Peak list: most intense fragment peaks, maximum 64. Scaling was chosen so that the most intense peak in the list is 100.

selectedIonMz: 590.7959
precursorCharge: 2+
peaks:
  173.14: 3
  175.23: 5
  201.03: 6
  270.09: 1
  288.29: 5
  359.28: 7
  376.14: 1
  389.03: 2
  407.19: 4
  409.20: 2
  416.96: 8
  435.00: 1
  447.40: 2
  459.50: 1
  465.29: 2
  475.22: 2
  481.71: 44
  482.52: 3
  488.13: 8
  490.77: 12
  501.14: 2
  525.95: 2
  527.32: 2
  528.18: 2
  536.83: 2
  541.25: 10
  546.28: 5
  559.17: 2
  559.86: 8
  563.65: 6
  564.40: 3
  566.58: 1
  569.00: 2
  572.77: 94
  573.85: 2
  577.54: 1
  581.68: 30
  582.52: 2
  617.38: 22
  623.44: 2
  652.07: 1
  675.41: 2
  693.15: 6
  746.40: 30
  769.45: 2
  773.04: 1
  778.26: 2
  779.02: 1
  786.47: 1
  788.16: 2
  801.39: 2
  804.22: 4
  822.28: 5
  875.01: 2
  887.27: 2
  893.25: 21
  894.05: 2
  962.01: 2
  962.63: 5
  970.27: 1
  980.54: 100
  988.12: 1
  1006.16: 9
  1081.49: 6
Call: VTSFEEEALR, 0.99
Mods: none
Formula: C51H81N13O19
Calculated monoisotopic mass: 1179.5772 Da
Error: +0.1 ppm
Cleavages seen: 7 of 9
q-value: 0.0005
Peak assignments:
a2: 173.14
y1: 175.23
b2: 201.03
y3: 359.28
a4: 407.19
b4-18: 416.96
y8-18(2+): 481.71
y4: 488.13
y8(2+): 490.77
y9(2+): 541.25
b5-18: 546.28
prec-18(2+): 581.68
y5: 617.38
b6-18: 675.41
b6: 693.15
y6: 746.40
b7-18: 804.22
b7: 822.28
b8 or y7: 893.25
y8: 980.54
b9: 1006.16
y9: 1081.49

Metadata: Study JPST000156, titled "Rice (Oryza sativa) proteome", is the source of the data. Species: Oryza sativa. Enzymatic digestion was performed using trypsin. The mass spectrometer used for acquisition was LTQ Orbitrap. Low-resolution MS/MS; allow 0.5 m/z on fragment masses.